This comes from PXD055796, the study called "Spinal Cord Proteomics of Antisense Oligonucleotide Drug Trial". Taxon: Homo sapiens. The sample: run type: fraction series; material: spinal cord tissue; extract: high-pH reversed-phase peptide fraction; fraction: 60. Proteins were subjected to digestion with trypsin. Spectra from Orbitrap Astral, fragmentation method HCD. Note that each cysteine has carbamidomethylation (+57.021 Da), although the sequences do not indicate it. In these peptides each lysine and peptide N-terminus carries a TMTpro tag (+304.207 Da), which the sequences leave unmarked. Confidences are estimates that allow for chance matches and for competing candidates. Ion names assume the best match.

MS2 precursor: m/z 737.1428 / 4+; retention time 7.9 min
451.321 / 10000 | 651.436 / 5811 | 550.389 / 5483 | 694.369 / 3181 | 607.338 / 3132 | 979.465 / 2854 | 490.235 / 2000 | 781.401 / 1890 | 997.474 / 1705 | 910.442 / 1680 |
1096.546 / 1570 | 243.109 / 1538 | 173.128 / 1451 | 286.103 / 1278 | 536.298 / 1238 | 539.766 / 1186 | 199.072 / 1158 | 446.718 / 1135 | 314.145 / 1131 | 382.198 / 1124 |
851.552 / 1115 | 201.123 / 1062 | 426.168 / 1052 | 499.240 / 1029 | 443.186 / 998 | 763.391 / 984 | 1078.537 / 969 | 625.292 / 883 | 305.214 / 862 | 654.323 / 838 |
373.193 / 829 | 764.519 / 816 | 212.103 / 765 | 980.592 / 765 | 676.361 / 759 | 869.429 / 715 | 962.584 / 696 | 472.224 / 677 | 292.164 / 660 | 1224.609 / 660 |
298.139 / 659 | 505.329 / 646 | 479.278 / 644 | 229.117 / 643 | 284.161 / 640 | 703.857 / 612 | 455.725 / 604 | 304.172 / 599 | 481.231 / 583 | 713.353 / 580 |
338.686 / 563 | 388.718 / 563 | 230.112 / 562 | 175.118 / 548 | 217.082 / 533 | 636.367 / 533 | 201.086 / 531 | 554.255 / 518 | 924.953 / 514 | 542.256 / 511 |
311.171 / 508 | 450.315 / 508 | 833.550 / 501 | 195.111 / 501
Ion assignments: 451.321 y(1), 550.389 y(2), 651.436 y(3), 764.519 y(4), 851.552 y(5), 980.592 y(6), 479.278 b(2), 536.298 b(3), 607.338 b(4), 694.369 b(5), 781.401 b(6), 910.442 b(7), 997.474 b(8), 1096.546 b(9), 1224.609 b(10), 833.550 y(5)-H2O, 962.584 y(6)-H2O, 676.361 b(5)-H2O, 763.391 b(6)-H2O, 979.465 b(8)-H2O, 1078.537 b(9)-H2O, 173.128 int. TV-CO, 199.072 int. SE-H2O, 201.086 int. AE, 201.123 int. TV, 212.103 int. QT-H2O, 217.082 int. SE, 229.117 int. EV, 230.112 int. QT, 243.109 int. NQ, 314.145 int. NQA, 443.186 int. NQAE, 305.214 cleaved tag
Best match: SSGASSESVQTVNQAEVESLTVK 0.99
Modified residues: only the fixed ones
Monoisotopic mass: 2944.5486 Da
Mass error: -2.2 ppm
Intensity explained: 71%
Cleavages seen: 15 of 22
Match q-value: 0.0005
Organism: Homo sapiens